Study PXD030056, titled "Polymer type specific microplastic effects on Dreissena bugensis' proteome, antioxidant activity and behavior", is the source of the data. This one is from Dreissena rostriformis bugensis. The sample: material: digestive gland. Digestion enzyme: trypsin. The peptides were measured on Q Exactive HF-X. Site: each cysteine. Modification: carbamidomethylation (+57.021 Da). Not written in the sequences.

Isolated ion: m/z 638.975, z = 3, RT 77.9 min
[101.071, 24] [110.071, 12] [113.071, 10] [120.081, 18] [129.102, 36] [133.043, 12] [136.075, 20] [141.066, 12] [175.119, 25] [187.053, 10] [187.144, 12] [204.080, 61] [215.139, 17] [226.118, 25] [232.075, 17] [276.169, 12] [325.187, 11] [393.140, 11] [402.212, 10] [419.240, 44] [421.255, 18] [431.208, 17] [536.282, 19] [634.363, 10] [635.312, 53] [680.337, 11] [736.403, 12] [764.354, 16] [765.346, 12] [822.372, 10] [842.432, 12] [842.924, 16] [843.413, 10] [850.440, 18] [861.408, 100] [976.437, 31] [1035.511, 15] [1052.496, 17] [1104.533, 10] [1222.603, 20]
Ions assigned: 175.119 -> y(1) | 421.255 -> y(3) | 536.282 -> y(4) | 736.403 -> y(6) | 1052.496 -> y(9) | 1222.603 -> y(11) | 680.337 -> y(12)++ | 842.432 -> y(15)++ | 232.075 -> b(2) | 133.043 -> a(1) | 204.080 -> a(2) | 325.187 -> int. PQV | 101.071 -> imm Q | 110.071 -> imm H | 120.081 -> imm F
Rank 1: CAPQVHGISNDTVDFVR
Certainty: 98%
PTMs: only the fixed ones
Monoisotopic mass: 1913.9054 Da
Intensity explained: 35%
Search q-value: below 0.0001
Order not fixed by the main ion series: C1-A2, P3-V5, G7-I8, S9-D11, T12-V13, F15-V16
Likely co-fragmented peptide: GSQNDYFKDPESEPFR, 3+, precursor 639.29. Ions: 419.240 -> y(3) | 635.312 -> y(5) | 764.354 -> y(6) | 861.408 -> y(7) | 976.437 -> y(8) | 1104.533 -> y(9)